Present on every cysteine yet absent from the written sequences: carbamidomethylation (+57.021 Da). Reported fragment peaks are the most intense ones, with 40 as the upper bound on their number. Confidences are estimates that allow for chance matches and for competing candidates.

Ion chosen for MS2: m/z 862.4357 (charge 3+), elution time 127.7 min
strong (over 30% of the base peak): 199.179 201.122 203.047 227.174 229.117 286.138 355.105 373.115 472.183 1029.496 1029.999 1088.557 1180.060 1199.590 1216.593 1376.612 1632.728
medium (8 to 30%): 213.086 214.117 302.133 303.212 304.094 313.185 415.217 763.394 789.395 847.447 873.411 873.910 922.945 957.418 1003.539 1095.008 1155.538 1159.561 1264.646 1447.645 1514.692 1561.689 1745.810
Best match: ILSDVGGVVLANACGPCIGQWDRK
Match probability: 99%
Mods: only the fixed ones | Chemical formula: C111H181N33O34S2 | Theoretical neutral mass: 2584.2890 Da | Explained intensity: 51% | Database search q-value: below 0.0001 | From protein: Aconitate hydratase, mitochondrial (ACO2, A0A671VX76) | Protein's organism: Sparus aurata | Neutral mass: 2584.285 Da | Order taken from the database: S3-V5, G6-V8, C14-G15, P16-I18, G19-D22, R23-K24
Labelled peaks: {"a2": 199.179, "int LS": 201.122, "int VGG": 214.117, "b2": 227.174, "int SDV": 302.133, "y2": 303.212, "int VGGV": 313.185, "int LSDV": 415.217, "y6": 789.395, "y15++": 873.411, "y15++ isotope": 873.910, "y16++": 922.945, "y19++": 1029.496, "y19++ isotope": 1029.999, "y9": 1159.561, "y22++": 1180.060, "y11": 1376.612, "y12": 1447.645, "y13": 1561.689, "y14": 1632.728, "y15": 1745.810}

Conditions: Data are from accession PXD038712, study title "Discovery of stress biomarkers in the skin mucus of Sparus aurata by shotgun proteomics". Source species: Sparus aurata. The sample: material: skin mucus; treatment: hypoxia. Proteolysis: trypsin. For these measurements the instrument was Q Exactive.